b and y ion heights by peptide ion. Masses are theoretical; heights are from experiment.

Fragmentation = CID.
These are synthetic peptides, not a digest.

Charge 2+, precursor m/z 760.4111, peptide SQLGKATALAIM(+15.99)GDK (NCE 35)
1. 216.098|57 "b2"
2. 262.140|25 "y2"
3. 319.161|160 "y3"
4. 329.182|160 "b3"
5. 379.214|46 "b8 2+"
6. 382.205|88 "y7 2+"
7. 386.203|99 "b4"
8. 466.197|586 "y4"
9. 468.247|47 "y9 2+"
10. 471.274|191 "b10 2+"
11. 514.298|150 "b5"
12. 527.816|46 "b11 2+"
13. 579.281|455 "y5"
14. 585.336|402 "b6"
15. 596.324|411 "y12 2+"
16. 601.334|161 "b12 2+"
17. 629.845|161 "b13 2+"
18. 650.318|404 "y6"
19. 652.866|1000 "y13 2+"
20. 686.383|363 "b7"
21. 687.358|121 "b14 2+"
22. 763.402|56 "y7"
23. 834.439|325 "y8"
24. 870.504|254 "b9"
25. 935.487|530 "y9"
26. 941.541|373 "b10"
27. 1006.524|980 "y10"
28. 1054.625|350 "b11"
29. 1134.619|137 "y11"
30. 1191.640|288 "y12"
31. 1201.661|75 "b12"
32. 1258.682|13 "b13"
33. 1304.724|269 "y13"
34. 1373.709|166 "b14"

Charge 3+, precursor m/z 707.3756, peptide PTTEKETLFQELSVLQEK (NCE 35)
1. 199.108|3 "b2"
2. 259.153|23 "y4 2+"
3. 276.155|68 "y2"
4. 279.150|3 "b5 2+"
5. 300.155|27 "b3"
6. 308.687|10 "y5 2+"
7. 343.671|5 "b6 2+"
8. 352.203|6 "y6 2+"
9. 394.195|24 "b7 2+"
10. 404.214|85 "y3"
11. 408.745|29 "y7 2+"
12. 429.198|102 "b4"
13. 450.737|21 "b8 2+"
14. 473.266|18 "y8 2+"
15. 517.298|347 "y4"
16. 524.271|68 "b9 2+"
17. 537.295|47 "y9 2+"
18. 557.293|127 "b5"
19. 588.301|137 "b10 2+"
20. 610.830|61 "y10 2+"
21. 616.366|183 "y5"
22. 652.822|359 "b11 2+"
23. 686.336|175 "b6"
24. 703.398|16 "y6"
25. 709.364|2 "b12 2+"
26. 752.880|84 "b13 2+"
27. 782.417|24 "y13 2+"
28. 787.383|70 "b7"
29. 802.414|49 "b14 2+"
30. 816.483|289 "y7"
31. 846.464|53 "y14 2+"
32. 858.956|79 "b15 2+"
33. 900.467|106 "b8"
34. 910.986|1000 "y15 2+"
35. 922.986|52 "b16 2+"
36. 945.525|257 "y8"
37. 961.509|693 "y16 2+"
38. 987.507|93 "b17 2+"
39. 1012.033|149 "y17 2+"
40. 1047.536|121 "b9"
41. 1073.584|85 "y9"
42. 1175.594|31 "b10"
43. 1220.652|29 "y10"
44. 1304.637|13 "b11"
45. 1333.736|6 "y11"
46. 1417.721|6 "b12"
47. 1603.821|1 "b14"

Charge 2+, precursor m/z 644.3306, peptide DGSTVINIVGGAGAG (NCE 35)
1. 204.098|53 "y3"
2. 260.088|26 "b3"
3. 275.135|17 "y4"
4. 332.156|94 "y5"
5. 361.135|44 "b4"
6. 389.178|388 "y6"
7. 460.204|183 "b5"
8. 488.246|596 "y7"
9. 573.288|793 "b6"
10. 601.330|328 "y8"
11. 687.331|119 "b7"
12. 715.373|1000 "y9"
13. 800.415|556 "b8"
14. 828.457|344 "y10"
15. 899.483|572 "b9"
16. 927.526|47 "y11"
17. 956.505|111 "b10"
18. 1013.526|66 "b11"
19. 1028.573|43 "y12"
20. 1084.563|303 "b12"
21. 1115.605|39 "y13"
22. 1141.585|100 "b13"
23. 1172.627|2 "y14"